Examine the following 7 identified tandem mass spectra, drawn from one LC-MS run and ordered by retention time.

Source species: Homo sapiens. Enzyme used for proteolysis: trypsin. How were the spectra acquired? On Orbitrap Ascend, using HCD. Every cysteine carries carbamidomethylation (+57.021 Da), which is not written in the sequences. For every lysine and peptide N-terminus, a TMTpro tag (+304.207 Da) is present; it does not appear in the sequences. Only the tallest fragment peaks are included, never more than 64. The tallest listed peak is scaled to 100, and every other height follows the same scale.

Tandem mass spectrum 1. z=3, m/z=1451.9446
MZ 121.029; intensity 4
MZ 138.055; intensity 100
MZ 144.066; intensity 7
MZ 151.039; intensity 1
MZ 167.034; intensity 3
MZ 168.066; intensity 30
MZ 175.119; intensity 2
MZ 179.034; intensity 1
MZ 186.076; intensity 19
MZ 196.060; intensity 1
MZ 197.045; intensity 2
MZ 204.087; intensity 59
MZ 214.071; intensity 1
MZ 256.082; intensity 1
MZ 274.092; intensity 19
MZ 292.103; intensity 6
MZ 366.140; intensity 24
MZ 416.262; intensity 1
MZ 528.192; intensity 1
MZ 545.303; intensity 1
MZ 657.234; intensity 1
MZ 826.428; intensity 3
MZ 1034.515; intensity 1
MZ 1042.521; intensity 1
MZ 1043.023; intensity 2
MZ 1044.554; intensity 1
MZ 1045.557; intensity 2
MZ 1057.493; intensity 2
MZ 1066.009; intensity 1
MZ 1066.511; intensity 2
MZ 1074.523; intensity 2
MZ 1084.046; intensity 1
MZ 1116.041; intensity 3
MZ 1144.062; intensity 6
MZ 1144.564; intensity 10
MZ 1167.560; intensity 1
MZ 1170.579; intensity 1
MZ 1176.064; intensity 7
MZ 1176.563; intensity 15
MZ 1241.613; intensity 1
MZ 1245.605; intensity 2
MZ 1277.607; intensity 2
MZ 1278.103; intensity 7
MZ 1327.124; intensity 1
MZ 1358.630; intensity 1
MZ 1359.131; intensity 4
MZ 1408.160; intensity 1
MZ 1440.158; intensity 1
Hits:
#1 GTFTDCALAN(HexNAc4Hex5NeuAc2)M(ox)TEQIR via the M+1 peak: fairly high, 90%
Modified residues: an N-glycan of composition HexNAc4Hex5NeuAc2 on N10 and oxidation on M11
Formula: C167[13C]7H283N29[15N]2O92S2
Cleavages seen: 7 of 15
Protein match: Collagen alpha-2(VI) chain (COL6A2, P12110)
Protein positions: 131-146
Explained peaks:
- 175.12: y1
- 416.26: y3
- 545.30: y4
- 826.43: b5
- 1057.49: b7
- 1170.58: b8
- 1241.61: b9
- 1074.52: y9-17
- 138.06: HexNAc fragment oxonium
- 144.07: HexNAc fragment oxonium
- 168.07: HexNAc-2H2O oxonium
- 186.08: HexNAc-H2O oxonium
- 204.09: HexNAc oxonium
- 274.09: NeuAc-H2O oxonium
- 292.10: NeuAc oxonium
- 366.14: HexHexNAc oxonium
- 528.19: Hex2HexNAc oxonium
- 657.23: HexHexNAcNeuAc oxonium
- 1176.06: Y1^2
- 1277.61: Y2^2
- 1358.63: Y3^2
- 1176.56: Y1^2 M+1
- 1278.10: Y2^2 M+1
- 1359.13: Y3^2 M+1

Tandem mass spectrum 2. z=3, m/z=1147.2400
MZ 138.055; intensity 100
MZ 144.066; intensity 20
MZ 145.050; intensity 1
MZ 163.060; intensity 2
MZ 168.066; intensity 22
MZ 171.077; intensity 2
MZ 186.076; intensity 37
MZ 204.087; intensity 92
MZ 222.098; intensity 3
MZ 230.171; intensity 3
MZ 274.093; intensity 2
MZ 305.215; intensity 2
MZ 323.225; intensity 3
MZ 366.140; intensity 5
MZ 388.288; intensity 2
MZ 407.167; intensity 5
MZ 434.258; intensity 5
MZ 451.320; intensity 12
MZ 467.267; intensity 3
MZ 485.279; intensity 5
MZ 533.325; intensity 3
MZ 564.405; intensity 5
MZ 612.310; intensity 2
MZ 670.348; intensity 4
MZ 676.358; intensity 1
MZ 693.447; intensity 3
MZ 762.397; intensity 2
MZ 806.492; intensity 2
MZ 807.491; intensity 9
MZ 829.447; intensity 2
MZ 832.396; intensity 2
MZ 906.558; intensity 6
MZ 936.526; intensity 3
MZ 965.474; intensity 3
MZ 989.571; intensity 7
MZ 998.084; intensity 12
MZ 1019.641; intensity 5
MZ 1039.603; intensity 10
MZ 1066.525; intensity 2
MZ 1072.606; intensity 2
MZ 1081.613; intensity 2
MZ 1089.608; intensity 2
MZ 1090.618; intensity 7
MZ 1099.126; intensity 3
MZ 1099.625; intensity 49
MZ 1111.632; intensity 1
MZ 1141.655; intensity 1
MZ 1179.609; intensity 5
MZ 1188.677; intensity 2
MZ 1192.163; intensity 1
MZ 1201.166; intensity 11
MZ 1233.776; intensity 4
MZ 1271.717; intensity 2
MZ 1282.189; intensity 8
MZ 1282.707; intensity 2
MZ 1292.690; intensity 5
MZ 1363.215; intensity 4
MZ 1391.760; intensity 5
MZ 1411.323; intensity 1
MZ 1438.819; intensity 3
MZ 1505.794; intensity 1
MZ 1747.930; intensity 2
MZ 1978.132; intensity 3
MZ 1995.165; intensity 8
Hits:
#1 EVNDTLLVNELK, glycosylated (about 1445 Da of glycan, composition uncertain): fairly high, 90%
Explained peaks:
- 451.32: y1
- 564.41: y2
- 693.45: y3
- 807.49: y4
- 906.56: y5
- 1019.64: y6
- 1233.78: y8
- 434.26: b1
- 533.33: b2
- 762.40: b4
- 1089.61: b7
- 1188.68: b8
- 138.06: HexNAc fragment oxonium
- 144.07: HexNAc fragment oxonium
- 168.07: HexNAc-2H2O oxonium
- 186.08: HexNAc-H2O oxonium
- 204.09: HexNAc oxonium
- 366.14: HexHexNAc oxonium
- 998.08: Y0^2
- 1099.63: Y1^2
- 1201.17: Y2^2
- 1282.19: Y3^2
- 1363.22: Y4^2
- 1995.17: Y0
- 305.22: cleaved tag

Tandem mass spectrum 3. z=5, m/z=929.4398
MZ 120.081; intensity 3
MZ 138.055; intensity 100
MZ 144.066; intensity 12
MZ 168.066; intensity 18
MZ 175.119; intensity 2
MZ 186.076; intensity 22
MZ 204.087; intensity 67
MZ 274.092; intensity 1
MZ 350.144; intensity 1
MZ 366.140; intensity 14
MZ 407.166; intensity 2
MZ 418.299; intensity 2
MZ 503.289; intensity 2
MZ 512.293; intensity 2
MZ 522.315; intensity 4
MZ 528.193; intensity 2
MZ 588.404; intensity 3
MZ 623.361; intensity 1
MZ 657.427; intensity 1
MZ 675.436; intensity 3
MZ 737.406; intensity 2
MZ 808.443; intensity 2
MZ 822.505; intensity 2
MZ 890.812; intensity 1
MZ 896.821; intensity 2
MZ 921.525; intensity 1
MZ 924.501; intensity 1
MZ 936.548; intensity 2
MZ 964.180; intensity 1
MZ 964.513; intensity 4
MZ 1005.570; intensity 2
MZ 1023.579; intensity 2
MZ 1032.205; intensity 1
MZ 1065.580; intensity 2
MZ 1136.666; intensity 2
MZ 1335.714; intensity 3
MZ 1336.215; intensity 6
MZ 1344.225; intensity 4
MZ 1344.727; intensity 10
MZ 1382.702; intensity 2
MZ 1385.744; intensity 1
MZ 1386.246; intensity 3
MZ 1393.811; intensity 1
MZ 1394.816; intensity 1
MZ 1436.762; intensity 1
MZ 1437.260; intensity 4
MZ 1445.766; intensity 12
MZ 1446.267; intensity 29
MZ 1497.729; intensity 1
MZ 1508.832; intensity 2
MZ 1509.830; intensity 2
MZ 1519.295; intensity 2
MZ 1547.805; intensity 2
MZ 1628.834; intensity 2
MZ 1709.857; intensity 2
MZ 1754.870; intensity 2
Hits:
#1 LGLSFNSISAVDNGSLANTPHLR carrying about 1956 Da of N-glycan of unsettled composition: fairly high, 90%
Explained peaks:
- 175.12: y1
- 522.32: y4
- 623.36: y5
- 737.41: y6
- 808.44: y7
- 921.53: y8
- 1065.58: y10
- 418.30: b1
- 588.40: b3
- 675.44: b4
- 822.51: b5
- 936.55: b6
- 1023.58: b7
- 1136.67: b8
- 1393.81: b11
- 1508.83: b12
- 657.43: b4-18
- 1005.57: b7-18
- 138.06: HexNAc fragment oxonium
- 144.07: HexNAc fragment oxonium
- 168.07: HexNAc-2H2O oxonium
- 186.08: HexNAc-H2O oxonium
- 204.09: HexNAc oxonium
- 366.14: HexHexNAc oxonium
- 528.19: Hex2HexNAc oxonium
- 964.18: Y1^3
- 1344.23: Y0^2
- 1445.77: Y1^2
- 120.08: immonium F
- 964.51: Y1^3 M+1
- 1344.73: Y0^2 M+1
- 1394.82: b11 M+1
- 1446.27: Y1^2 M+1
- 1509.83: b12 M+1

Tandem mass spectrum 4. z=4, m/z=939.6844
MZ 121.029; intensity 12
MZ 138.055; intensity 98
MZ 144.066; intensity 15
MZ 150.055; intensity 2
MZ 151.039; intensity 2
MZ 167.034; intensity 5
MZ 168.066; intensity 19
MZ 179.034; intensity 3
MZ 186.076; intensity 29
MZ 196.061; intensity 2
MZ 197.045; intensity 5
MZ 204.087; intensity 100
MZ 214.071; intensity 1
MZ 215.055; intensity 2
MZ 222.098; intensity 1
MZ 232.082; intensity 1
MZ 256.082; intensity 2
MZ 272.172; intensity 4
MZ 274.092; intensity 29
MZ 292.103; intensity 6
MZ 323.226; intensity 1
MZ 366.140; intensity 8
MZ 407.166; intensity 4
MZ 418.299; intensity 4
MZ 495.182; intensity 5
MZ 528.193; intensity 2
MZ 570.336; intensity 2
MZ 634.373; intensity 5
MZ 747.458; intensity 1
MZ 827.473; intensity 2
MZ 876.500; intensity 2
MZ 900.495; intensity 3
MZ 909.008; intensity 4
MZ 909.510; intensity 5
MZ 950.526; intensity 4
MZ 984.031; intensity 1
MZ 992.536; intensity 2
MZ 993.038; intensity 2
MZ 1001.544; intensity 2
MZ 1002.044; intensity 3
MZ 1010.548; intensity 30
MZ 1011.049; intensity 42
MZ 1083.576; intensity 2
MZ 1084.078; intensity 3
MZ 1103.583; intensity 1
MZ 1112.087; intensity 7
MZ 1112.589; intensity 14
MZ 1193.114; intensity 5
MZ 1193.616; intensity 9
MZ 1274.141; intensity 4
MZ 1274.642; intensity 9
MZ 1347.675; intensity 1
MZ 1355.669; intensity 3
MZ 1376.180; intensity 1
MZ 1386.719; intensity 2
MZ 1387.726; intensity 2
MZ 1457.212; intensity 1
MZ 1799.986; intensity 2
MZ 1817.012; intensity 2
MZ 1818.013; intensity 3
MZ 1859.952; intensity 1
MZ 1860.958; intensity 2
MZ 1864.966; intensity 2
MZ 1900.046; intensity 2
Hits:
#1 ITDIEN(HexNAc5Hex3Fuc1NeuAc1)GSLANIPR: fairly high, 90%
Modified residues: an N-glycan of composition HexNAc5Hex3Fuc1NeuAc1 on N6
Formula: C147[13C]7H256N26[15N]2O78
Mass error: -0.4 ppm
Cleavages seen: 7 of 13
Protein match: Asporin (ASPN, Q9BXN1)
Protein positions: 277-290
Explained peaks:
- 272.17: y2
- 570.34: y5
- 827.47: y8
- 418.30: b1
- 634.37: b3
- 747.46: b4
- 876.50: b5
- 138.06: HexNAc fragment oxonium
- 144.07: HexNAc fragment oxonium
- 168.07: HexNAc-2H2O oxonium
- 186.08: HexNAc-H2O oxonium
- 204.09: HexNAc oxonium
- 274.09: NeuAc-H2O oxonium
- 292.10: NeuAc oxonium
- 366.14: HexHexNAc oxonium
- 528.19: Hex2HexNAc oxonium
- 909.01: Y0^2
- 1010.55: Y1^2
- 1083.58: Y1+Fuc^2
- 1112.09: Y2^2
- 1193.11: Y3^2
- 1274.14: Y4^2
- 1817.01: Y0
- 909.51: Y0^2 M+1
- 1011.05: Y1^2 M+1
- 1084.08: Y1+Fuc^2 M+1
- 1112.59: Y2^2 M+1
- 1193.62: Y3^2 M+1
- 1274.64: Y4^2 M+1
- 1818.01: Y0 M+1

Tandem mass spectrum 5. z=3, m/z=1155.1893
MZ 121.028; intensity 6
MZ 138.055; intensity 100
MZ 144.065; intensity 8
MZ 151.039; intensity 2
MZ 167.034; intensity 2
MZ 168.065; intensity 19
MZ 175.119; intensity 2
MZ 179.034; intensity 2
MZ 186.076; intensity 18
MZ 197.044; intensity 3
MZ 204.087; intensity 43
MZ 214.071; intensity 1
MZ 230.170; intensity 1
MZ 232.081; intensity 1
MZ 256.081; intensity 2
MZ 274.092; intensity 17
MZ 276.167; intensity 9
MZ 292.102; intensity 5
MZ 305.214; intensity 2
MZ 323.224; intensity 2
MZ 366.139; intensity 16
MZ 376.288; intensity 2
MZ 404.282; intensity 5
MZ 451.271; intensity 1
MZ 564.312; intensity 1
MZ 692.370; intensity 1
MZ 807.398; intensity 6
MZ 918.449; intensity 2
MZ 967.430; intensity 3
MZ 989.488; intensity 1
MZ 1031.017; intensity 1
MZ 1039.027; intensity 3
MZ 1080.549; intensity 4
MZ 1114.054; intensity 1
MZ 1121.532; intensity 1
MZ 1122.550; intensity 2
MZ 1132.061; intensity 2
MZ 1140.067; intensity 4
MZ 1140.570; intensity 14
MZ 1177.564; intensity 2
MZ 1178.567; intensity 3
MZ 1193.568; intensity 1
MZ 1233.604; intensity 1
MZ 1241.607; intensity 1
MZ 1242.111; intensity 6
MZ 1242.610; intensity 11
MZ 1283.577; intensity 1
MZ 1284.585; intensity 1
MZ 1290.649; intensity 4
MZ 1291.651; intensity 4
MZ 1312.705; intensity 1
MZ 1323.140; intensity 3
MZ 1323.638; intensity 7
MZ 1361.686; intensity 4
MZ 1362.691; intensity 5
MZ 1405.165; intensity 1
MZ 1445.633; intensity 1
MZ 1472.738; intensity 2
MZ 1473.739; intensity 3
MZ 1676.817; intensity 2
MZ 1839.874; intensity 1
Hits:
#1 VCQDCPLLAPLN(HexNAc3Hex3NeuAc1)DTR via the M+1 peak: fairly high, 90%
Modified residues: an N-glycan of composition HexNAc3Hex3NeuAc1 on N12
Formula: C134[13C]7H233N27[15N]2O66S2
Cleavages seen: 10 of 14
Protein match: Alpha-2-HS-glycoprotein (AHSG, P02765)
Protein positions: 145-159
Explained peaks:
- 175.12: y1
- 276.17: y2
- 404.28: b1
- 564.31: b2
- 692.37: b3
- 807.40: b4
- 967.43: b5
- 1177.56: b7
- 1290.65: b8
- 1361.69: b9
- 376.29: a1
- 138.06: HexNAc fragment oxonium
- 144.07: HexNAc fragment oxonium
- 168.07: HexNAc-2H2O oxonium
- 186.08: HexNAc-H2O oxonium
- 204.09: HexNAc oxonium
- 274.09: NeuAc-H2O oxonium
- 292.10: NeuAc oxonium
- 366.14: HexHexNAc oxonium
- 1140.07: Y1^2
- 1241.61: Y2^2
- 305.21: cleaved tag
- 1140.57: Y1^2 M+1
- 1178.57: b7 M+1
- 1242.11: Y2^2 M+1
- 1242.61: Y2^2 M+2
- 1291.65: b8 M+1
- 1362.69: b9 M+1

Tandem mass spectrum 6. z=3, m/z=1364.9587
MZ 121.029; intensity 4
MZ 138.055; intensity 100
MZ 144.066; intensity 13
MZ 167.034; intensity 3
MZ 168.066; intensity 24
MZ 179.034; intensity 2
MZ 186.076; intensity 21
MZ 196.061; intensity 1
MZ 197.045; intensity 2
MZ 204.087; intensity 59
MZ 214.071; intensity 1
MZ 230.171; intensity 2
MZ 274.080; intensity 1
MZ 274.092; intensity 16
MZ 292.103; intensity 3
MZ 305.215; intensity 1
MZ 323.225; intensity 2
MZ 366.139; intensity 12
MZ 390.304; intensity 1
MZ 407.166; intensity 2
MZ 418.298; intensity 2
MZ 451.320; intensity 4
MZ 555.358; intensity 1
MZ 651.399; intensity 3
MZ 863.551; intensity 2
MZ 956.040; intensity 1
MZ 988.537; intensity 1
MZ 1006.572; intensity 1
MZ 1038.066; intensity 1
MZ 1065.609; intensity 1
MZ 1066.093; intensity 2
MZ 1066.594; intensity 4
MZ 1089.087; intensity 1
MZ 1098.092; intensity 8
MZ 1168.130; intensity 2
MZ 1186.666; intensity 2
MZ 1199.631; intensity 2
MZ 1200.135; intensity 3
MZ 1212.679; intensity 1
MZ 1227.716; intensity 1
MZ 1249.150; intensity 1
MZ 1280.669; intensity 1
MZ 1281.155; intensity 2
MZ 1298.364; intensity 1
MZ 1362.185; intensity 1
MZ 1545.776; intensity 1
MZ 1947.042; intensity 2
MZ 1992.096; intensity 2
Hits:
#1 NM(ox)TLFSDLVAEK with an N-glycan of about 2101 Da, composition not settled: fairly high, 90%
Explained peaks:
- 451.32: y1
- 651.40: y3
- 863.55: y5
- 1065.61: y7
- 1212.68: y8
- 138.06: HexNAc fragment oxonium
- 144.07: HexNAc fragment oxonium
- 168.07: HexNAc-2H2O oxonium
- 186.08: HexNAc-H2O oxonium
- 204.09: HexNAc oxonium
- 274.09: NeuAc-H2O oxonium
- 292.10: NeuAc oxonium
- 366.14: HexHexNAc oxonium
- 1098.09: Y1^2
- 1199.63: Y2^2
- 1992.10: Y0
- 305.22: cleaved tag
- 1200.14: Y2^2 M+1

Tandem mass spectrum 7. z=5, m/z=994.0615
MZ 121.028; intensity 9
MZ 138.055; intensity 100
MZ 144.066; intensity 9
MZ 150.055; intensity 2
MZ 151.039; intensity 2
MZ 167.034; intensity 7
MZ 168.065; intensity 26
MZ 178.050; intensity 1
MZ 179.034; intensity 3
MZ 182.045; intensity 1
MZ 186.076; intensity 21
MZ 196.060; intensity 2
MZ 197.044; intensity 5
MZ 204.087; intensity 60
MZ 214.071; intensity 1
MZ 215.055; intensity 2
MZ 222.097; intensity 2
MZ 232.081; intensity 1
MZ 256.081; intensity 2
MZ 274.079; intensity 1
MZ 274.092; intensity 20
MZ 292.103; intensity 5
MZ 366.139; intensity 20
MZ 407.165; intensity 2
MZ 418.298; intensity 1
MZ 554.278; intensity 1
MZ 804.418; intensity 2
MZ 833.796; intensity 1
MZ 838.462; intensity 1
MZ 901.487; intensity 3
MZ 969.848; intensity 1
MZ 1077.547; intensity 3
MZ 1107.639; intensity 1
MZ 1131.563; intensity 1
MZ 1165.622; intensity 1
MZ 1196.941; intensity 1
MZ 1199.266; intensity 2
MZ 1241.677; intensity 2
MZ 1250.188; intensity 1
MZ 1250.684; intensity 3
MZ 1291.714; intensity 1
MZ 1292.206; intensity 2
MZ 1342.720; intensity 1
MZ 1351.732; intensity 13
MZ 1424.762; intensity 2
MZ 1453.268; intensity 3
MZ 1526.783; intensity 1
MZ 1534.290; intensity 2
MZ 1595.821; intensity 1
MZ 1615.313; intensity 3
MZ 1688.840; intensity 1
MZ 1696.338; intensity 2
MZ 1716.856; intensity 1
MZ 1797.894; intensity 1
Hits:
#1 LGSFEGLVN(HexNAc6Hex5Fuc1NeuAc1)LTFIHLQHNR via the M+1 peak: fairly high, 90%
Modified residues: an N-glycan of composition HexNAc6Hex5Fuc1NeuAc1 on N9
Formula: C203[13C]7H335N37[15N]2O97
Cleavages seen: 6 of 18
Protein match: Lumican (LUM, P51884)
Protein positions: 152-170
Explained peaks:
- 554.28: y4
- 804.42: y6
- 1165.62: y9
- 418.30: b1
- 838.46: b5
- 1107.64: b8
- 138.06: HexNAc fragment oxonium
- 144.07: HexNAc fragment oxonium
- 168.07: HexNAc-2H2O oxonium
- 186.08: HexNAc-H2O oxonium
- 204.09: HexNAc oxonium
- 274.09: NeuAc-H2O oxonium
- 292.10: NeuAc oxonium
- 366.14: HexHexNAc oxonium
- 833.80: Y0^3
- 901.49: Y1^3
- 1250.19: Y0^2
- 1351.73: Y1^2
- 1424.76: Y1+Fuc^2
- 1453.27: Y2^2
- 1534.29: Y3^2
- 1615.31: Y4^2
- 1696.34: Y5^2
- 1250.68: Y0^2 M+1